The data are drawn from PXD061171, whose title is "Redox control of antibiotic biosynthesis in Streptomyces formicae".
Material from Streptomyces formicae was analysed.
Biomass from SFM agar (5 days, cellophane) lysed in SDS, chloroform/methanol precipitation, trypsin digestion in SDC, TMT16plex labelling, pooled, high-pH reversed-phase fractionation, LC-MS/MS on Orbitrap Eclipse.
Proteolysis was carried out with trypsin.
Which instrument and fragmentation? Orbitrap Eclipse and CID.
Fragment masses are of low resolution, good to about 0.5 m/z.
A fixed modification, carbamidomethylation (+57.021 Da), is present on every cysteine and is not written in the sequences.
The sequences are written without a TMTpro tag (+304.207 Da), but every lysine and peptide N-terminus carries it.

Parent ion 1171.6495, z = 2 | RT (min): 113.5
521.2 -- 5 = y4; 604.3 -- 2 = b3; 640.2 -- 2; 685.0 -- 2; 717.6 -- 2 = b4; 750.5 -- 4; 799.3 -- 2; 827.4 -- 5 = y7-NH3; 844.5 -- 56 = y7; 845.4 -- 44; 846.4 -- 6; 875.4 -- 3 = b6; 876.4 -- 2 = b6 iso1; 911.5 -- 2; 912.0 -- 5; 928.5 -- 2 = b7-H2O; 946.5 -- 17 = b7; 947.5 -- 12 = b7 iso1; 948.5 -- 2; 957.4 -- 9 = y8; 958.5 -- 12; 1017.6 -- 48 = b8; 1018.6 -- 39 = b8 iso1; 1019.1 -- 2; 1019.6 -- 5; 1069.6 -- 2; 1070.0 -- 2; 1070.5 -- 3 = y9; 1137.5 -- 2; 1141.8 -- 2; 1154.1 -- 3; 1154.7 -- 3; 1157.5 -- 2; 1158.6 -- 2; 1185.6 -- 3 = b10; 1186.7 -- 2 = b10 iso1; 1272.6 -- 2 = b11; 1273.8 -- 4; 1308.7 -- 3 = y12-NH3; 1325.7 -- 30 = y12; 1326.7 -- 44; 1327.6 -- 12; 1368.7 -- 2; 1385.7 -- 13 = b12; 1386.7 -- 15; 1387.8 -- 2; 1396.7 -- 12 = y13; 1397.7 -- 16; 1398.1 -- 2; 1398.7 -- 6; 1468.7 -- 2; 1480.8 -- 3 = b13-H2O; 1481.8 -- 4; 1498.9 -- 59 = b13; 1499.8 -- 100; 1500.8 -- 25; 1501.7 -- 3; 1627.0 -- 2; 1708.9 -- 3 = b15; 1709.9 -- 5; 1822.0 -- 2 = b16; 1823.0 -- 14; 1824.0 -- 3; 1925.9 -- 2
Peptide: LADLGTAAPASLIPLISDNW
Confidence in the match: 99%
Chemical formula: C101[13C]7H173N23[15N]2O32 | Monoisotopic mass: 2341.2854 Da | Explained intensity: 48% | Source protein: Altered inheritance of mitochondria protein 6 (KY5_0770c, A0A291Q2Q2) | Residues: 190-209 | Species: Streptomyces formicae